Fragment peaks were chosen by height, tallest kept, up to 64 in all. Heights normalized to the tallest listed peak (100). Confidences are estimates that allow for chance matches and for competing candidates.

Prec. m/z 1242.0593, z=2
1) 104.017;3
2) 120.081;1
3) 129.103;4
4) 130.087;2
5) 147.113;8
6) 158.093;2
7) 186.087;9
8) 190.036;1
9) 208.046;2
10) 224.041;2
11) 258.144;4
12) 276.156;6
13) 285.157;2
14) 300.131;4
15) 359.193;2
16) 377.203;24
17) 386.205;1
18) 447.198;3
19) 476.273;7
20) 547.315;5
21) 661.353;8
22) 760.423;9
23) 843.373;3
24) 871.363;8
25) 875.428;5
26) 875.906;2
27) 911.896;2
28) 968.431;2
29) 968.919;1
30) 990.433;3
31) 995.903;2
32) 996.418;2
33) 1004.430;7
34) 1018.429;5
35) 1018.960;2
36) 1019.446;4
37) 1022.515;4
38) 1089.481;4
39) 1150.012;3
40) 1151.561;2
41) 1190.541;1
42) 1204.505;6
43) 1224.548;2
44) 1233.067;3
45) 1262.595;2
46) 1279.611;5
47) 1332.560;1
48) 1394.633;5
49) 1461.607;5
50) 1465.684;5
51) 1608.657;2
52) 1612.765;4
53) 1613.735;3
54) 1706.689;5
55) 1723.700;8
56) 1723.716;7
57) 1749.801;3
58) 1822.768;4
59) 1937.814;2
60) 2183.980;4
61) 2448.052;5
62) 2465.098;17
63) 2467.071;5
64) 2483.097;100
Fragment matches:
mz,ion
147.11,y1
276.16,y2
377.20,y3
476.27,y4
547.32,y5
661.35,y6
760.42,y7
1022.52,y9
1151.56,y10
1279.61,y11
1394.63,y12
1465.68,y13
1612.77,y14
1749.80,y15
968.43,y17++
1018.96,y18++
2183.98,y19
186.09,b2
300.13,b3
447.20,b4
871.36,b8
1018.43,b9
1089.48,b10
1204.51,b11
1332.56,b12
1461.61,b13
1608.66,b14
1723.70,b15
1822.77,b16
911.90,b16++
968.92,b17++
1004.43,b18++
129.10,y1-H2O
130.09,y1-NH3
258.14,y2-H2O
359.19,y3-H2O
1262.60,y11-NH3
1706.69,b15-NH3
995.90,b18-NH3++
158.09,a2
843.37,a8
1233.07,parent-H2O++
285.16,int VNA
386.21,int NAVT
120.08,F immonium
Proposed peptides:
* NANFTGEHFADQEFDVNAVTEK (99%)
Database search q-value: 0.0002; From protein: Quinol oxidase subunit 2 (qoxA, P34957); Location: 211-232; Taxon: Bacillus subtilis; Order not shown by the fragments: N1-A2, G6-E7

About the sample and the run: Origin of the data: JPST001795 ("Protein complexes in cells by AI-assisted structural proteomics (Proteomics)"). The specimen is from Bacillus subtilis subsp. subtilis str. 168. Sample conditions: strain: 168. The proteins underwent trypsin digestion. Measurements were performed with Q Exactive as the instrument.